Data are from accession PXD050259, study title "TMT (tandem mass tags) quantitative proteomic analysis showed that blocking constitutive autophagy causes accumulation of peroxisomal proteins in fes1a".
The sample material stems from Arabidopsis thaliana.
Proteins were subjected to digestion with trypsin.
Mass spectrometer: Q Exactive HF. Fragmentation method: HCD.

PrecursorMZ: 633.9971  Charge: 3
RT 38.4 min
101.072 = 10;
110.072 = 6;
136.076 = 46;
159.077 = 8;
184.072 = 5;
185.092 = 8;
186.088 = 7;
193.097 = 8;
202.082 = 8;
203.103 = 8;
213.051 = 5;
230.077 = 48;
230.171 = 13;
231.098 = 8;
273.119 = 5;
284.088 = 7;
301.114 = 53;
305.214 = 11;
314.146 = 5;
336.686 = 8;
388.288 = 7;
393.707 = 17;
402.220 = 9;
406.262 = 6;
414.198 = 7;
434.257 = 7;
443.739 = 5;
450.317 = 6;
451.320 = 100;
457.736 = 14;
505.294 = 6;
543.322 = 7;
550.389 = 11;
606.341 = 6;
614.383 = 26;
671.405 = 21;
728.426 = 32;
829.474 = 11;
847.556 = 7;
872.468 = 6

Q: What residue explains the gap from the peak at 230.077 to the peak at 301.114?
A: The peaks are 71.037 apart, matching alanine (A) with residue mass 71.037.

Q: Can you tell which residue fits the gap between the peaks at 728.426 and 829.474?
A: The step is 101.048; threonine (T) has residue mass 101.048 and matches it.

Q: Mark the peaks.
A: Q immonium at 101.072, Y immonium at 136.076, int(TG) at 159.077, int(TT-H2O) at 185.092, int(GQ) at 186.088, a2 at 202.082, int(TT) at 203.103, b2-NH3 at 213.051, b2 at 230.077, a3 at 273.119, b3-NH3 at 284.088, b3 at 301.114, whole tag at 305.214, int(GQQ) at 314.146, b4 at 414.198, y1 at 451.320, y2 at 614.383, y3 at 671.405, y4 at 728.426, y5 at 829.474

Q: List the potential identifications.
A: NDALGQQATATTGGYK[TMTpro], probability 0.99

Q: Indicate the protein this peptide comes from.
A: Nicalin (At3g44330, A0A654FDL4), residues 173 to 188 (shared; other genes: 3).

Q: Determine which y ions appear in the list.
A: y1, y2, y3, y4 and y5.

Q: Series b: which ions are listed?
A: b2, b3 and b4.

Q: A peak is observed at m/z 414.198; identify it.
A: m/z 414.198 is due to b4, that is, the first 4 residues (NDAL), charge 1+.